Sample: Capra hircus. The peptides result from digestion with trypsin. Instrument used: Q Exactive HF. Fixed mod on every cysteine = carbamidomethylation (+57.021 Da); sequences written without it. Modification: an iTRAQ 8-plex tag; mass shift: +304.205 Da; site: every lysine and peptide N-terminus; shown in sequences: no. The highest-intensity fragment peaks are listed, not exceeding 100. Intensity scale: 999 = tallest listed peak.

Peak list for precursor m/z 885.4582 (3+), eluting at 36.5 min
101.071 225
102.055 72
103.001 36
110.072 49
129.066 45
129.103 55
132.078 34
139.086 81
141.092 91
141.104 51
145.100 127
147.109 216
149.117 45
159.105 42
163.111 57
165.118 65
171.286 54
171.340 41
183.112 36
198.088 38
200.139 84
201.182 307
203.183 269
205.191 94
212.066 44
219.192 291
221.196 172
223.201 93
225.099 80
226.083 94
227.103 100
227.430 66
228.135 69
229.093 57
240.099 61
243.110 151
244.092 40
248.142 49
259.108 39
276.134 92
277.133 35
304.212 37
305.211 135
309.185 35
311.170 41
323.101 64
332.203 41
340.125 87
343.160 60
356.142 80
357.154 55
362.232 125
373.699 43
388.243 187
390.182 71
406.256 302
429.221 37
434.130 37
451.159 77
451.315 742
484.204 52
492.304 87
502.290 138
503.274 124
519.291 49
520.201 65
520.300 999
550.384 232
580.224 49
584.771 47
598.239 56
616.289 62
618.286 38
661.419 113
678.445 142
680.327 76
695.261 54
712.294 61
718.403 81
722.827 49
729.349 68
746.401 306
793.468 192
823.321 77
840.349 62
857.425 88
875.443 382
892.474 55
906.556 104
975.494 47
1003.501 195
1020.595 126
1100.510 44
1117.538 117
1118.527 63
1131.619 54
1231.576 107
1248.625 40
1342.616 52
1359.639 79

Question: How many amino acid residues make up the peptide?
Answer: 17 residues.

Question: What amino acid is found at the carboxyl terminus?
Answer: The residue is lysine (K).

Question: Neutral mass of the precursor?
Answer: Neutral mass = 3 × (m/z − 1.00728) = 2653.353 Da.

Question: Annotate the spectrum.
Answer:
  451.315 y1
  550.384 y2
  678.445 y3
  793.468 y4
  906.556 y5
  1020.595 y6
  406.256 b1
  520.300 b2
  746.401 b4
  875.443 b5
  1003.501 b6
  1117.538 b7
  1231.576 b8
  1359.639 b9
  661.419 y3-NH3
  1131.619 y7-NH3
  502.290 b2-H2O
  503.274 b2-NH3
  857.425 b5-H2O
  1100.510 b7-NH3
  1342.616 b9-NH3
  492.304 a2
  718.403 a4
  200.139 internal NL-CO
  227.103 internal PE
  228.135 internal NL
  229.093 internal NN
  243.110 internal QN
  244.092 internal DQ
  276.134 internal QF
  343.160 internal NLD
  356.142 internal PEE
  484.204 internal PEEQ
  101.071 imm Q
  102.055 imm E
  305.211 whole tag

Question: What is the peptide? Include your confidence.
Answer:
* TNPEEQNNQFQNLDQVK 99%